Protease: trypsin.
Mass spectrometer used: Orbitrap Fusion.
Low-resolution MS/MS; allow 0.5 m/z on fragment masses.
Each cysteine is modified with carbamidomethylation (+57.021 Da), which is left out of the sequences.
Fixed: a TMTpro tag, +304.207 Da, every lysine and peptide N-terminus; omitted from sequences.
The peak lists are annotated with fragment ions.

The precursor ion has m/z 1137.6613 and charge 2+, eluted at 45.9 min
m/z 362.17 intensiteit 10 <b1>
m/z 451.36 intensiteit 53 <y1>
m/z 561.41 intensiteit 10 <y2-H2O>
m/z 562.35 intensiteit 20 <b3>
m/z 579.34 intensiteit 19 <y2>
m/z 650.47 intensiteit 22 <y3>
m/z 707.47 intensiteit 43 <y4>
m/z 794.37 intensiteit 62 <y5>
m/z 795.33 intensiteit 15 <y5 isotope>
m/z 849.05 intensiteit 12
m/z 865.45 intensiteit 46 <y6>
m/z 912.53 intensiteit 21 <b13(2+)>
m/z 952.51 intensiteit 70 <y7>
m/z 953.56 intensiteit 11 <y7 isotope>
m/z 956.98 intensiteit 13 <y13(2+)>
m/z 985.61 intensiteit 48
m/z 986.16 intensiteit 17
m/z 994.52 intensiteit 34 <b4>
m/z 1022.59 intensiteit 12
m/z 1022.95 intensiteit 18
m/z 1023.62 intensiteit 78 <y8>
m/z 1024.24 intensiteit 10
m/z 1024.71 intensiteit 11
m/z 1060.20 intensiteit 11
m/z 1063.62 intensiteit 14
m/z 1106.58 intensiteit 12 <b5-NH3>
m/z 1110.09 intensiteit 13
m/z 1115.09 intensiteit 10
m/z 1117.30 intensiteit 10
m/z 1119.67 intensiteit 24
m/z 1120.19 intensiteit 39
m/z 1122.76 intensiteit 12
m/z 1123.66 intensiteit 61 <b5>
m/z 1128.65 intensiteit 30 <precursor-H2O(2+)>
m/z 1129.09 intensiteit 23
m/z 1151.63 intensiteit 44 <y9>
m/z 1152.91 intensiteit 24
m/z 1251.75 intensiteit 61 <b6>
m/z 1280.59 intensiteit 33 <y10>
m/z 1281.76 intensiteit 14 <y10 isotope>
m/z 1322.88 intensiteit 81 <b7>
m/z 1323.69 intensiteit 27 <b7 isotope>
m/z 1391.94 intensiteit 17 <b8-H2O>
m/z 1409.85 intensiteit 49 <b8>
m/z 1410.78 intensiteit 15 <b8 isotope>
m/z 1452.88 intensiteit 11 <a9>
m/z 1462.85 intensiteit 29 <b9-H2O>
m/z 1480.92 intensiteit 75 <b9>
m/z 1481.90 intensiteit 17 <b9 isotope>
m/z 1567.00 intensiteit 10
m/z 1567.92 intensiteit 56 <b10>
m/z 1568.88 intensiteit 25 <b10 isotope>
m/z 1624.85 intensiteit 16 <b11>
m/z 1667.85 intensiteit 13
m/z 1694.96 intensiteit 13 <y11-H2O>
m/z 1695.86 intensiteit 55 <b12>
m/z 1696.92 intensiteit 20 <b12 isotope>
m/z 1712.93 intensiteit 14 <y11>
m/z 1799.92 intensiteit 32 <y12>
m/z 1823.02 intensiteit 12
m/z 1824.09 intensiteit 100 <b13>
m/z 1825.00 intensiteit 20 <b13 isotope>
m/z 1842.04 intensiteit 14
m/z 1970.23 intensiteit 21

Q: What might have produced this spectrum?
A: GLSKEQASASGAQK (confident)

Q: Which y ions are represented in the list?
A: y1, y2, y3, y4, y5, y6, y7, y8, y9, y10, y11, y12 and y13.

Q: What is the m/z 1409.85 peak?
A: For m/z 1409.85, the assignment is b8: the first 8 residues (GLSKEQAS), charge 1+.

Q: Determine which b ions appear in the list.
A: b1, b3, b4, b5, b6, b7, b8, b9, b10, b11, b12 and b13.

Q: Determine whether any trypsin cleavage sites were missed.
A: Missed after K4; count 1.